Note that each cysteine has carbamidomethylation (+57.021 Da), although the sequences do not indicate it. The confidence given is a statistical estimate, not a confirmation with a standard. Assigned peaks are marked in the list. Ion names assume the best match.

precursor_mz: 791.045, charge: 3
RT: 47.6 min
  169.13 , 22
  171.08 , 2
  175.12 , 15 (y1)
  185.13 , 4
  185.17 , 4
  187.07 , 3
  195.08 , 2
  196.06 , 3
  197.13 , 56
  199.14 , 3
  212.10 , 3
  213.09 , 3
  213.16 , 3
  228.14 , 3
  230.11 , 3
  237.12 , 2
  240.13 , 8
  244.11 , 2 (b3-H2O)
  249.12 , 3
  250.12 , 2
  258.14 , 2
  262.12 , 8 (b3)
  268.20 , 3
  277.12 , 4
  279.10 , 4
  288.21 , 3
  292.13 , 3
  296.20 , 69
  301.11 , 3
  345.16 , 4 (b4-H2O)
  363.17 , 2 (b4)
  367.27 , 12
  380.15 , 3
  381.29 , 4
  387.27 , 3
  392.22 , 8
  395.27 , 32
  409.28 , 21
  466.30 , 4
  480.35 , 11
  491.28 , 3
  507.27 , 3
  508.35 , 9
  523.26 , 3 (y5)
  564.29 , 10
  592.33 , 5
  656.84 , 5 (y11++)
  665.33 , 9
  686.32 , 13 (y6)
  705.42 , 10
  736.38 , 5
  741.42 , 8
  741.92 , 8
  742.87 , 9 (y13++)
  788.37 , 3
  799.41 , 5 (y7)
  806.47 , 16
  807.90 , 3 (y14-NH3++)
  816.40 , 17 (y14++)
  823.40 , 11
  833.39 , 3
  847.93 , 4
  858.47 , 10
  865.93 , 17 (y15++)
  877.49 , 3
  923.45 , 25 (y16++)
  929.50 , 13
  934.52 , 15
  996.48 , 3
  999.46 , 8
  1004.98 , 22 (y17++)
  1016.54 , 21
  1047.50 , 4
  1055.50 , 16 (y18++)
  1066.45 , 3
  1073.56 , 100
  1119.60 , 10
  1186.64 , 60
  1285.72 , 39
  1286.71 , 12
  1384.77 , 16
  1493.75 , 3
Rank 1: GGFTYDVFGDRNDKLYGSFGR (firm, 99%)
Modified residues: none
Formula: C107H151N29O33
Monoisotopic mass: 2370.1029 Da
Intensity explained: 18%
Cleavages seen: 11 of 20
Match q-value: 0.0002
Protein match: OAR protein (CCNA_00974, A0A0H3C6X0)
Protein positions: 598-618
Taxon: Caulobacter vibrioides
Stretches of unproven order: G1-F3, G9-D10, R11-K14, G17-G20
Likely interfering peptide: VPVVLGSANEVEVIR (2+, m/z 790.96): 197.13 -> b2; 288.21 -> y2; 296.20 -> b3; 387.27 -> y3; 395.27 -> b4; 508.35 -> b5; 858.47 -> y7; 929.50 -> y8; 1016.54 -> y9; 1073.56 -> y10; 1186.64 -> y11; 1285.72 -> y12

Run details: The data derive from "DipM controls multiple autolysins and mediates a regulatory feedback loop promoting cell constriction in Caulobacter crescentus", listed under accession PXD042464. Taxonomy: Caulobacter vibrioides. Recorded for this sample: strain: NA1000 derivative; material: cells; extract: anti-FLAG co-immunoprecipitation after formaldehyde crosslinking. The protein sample was treated with trypsin for digestion. Spectra from Q Exactive Plus, fragmentation method HCD.